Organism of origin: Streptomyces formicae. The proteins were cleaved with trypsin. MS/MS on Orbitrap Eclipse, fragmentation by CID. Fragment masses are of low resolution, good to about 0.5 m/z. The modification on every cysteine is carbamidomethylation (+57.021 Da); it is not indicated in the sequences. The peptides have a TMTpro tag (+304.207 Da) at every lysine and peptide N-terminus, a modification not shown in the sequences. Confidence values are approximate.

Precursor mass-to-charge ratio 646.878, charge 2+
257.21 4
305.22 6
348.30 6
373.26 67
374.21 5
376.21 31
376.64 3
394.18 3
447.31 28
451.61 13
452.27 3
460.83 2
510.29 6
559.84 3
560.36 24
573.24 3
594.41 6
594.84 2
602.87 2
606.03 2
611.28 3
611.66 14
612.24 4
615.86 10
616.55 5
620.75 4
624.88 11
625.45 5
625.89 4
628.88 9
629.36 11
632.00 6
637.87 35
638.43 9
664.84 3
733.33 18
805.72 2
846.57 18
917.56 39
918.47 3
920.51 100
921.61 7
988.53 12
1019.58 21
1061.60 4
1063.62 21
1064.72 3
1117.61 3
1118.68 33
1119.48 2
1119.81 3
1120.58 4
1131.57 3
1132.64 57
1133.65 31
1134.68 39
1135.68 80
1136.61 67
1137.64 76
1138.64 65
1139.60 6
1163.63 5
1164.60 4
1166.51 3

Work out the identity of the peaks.
ion	m/z
y3 +VVR	373.26
y7	733.33
y8 +L	846.57
y9 +A	917.56
b1 +A	376.21
b2 +A	447.31
b3 +L	560.36
b7	920.51
b8 +V	1019.58
b9 +V	1118.68
y2-NH3	257.21
a1	348.30
b4-H2O or y6-NH3	629.36
prec-H2O++	637.87
y3 isotope	374.21
y9 isotope	918.47
b7 isotope	921.61
b9 isotope	1119.48

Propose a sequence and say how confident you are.
AALSGTDVVR (99%)

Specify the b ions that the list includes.
b1, b2, b3, b7, b8 and b9.

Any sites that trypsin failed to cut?
No, none.

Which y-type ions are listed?
y3, y7, y8 and y9.